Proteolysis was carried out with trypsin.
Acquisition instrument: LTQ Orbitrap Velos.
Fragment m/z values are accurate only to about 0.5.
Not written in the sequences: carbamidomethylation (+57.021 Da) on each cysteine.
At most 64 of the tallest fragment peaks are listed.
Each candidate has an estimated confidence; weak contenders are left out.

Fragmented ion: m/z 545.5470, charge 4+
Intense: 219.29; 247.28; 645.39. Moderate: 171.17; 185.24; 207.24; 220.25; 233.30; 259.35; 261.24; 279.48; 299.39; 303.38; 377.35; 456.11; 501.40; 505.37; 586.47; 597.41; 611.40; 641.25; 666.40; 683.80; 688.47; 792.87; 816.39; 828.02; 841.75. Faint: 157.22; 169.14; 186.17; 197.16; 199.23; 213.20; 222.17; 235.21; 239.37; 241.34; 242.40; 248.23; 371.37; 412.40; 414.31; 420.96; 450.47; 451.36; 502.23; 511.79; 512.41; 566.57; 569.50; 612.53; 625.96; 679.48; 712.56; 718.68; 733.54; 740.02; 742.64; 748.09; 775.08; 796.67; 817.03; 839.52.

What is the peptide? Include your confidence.
VFTSLHESRPLSLDFFRK - 0.99

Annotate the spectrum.
- 219.29: a2
- 247.28: b2
- 299.39: y4++
- 303.38: y2
- 450.47: y3
- 597.41: y4
- 645.39: y16+++
- 683.80: y11++
- 712.56: y5
- 748.09: y12++

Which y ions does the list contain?
y2, y3, y4, y5, y11, y12 and y16.